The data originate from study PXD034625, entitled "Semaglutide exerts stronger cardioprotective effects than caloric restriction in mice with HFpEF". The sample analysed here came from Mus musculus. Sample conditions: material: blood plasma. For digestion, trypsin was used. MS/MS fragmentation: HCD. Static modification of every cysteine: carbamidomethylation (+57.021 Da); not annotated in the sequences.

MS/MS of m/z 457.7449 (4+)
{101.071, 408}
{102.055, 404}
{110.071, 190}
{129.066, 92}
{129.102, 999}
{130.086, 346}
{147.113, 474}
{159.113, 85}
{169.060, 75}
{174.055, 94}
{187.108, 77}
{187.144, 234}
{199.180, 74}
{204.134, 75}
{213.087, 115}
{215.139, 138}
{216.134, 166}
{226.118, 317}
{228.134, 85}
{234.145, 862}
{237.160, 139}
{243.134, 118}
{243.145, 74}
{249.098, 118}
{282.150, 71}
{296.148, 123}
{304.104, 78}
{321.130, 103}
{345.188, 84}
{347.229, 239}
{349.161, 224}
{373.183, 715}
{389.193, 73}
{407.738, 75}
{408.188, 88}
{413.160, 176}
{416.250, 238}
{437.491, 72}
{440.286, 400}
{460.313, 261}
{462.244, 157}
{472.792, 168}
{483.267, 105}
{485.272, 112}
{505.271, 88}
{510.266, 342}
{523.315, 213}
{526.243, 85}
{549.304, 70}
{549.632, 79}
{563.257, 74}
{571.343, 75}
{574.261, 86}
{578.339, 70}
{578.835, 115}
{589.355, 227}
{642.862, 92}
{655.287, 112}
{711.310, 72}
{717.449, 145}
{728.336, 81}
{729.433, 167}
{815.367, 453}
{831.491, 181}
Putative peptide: M[Oxidation]QHLEQTLNKELISK
Est. probability: 99%
Mods: oxidation on M1; Formula: C78H134N22O26S; Calculated mass: 1826.9560 Da; Mass error: -3.0 ppm; Bonds covered: 12 of 14; Measured neutral mass: 1826.950 Da; Order not fixed by the main ion series: M1-H3
Fragment matches:
{101.071, 408} = Q immonium
{102.055, 404} = E immonium
{110.071, 190} = H immonium
{129.066, 92} = none
{129.102, 999} = y1-18
{130.086, 346} = y1-17
{147.113, 474} = y1
{159.113, 85} = none
{169.060, 75} = none
{174.055, 94} = none
{187.108, 77} = none
{187.144, 234} = none
{199.180, 74} = none
{204.134, 75} = none
{213.087, 115} = none
{215.139, 138} = none
{216.134, 166} = y2-18
{226.118, 317} = none
{228.134, 85} = none
{234.145, 862} = y2
{237.160, 139} = none
{243.134, 118} = none
{243.145, 74} = none
{249.098, 118} = none
{282.150, 71} = none
{296.148, 123} = none
{304.104, 78} = none
{321.130, 103} = none
{345.188, 84} = none
{347.229, 239} = y3
{349.161, 224} = b3-64
{373.183, 715} = none
{389.193, 73} = none
{407.738, 75} = y7-17^2+
{408.188, 88} = none
{413.160, 176} = b3
{416.250, 238} = y7^2+
{437.491, 72} = none
{440.286, 400} = none
{460.313, 261} = y4
{462.244, 157} = b4-64
{472.792, 168} = y8^2+
{483.267, 105} = none
{485.272, 112} = internal-LNKE
{505.271, 88} = none
{510.266, 342} = none
{523.315, 213} = y9^2+
{526.243, 85} = b4
{549.304, 70} = none
{549.632, 79} = none
{563.257, 74} = none
{571.343, 75} = y5-18
{574.261, 86} = none
{578.339, 70} = y10-18^2+
{578.835, 115} = y10-17^2+
{589.355, 227} = y5
{642.862, 92} = y11-18^2+
{655.287, 112} = b5
{711.310, 72} = none
{717.449, 145} = y6
{728.336, 81} = none
{729.433, 167} = none
{815.367, 453} = none
{831.491, 181} = y7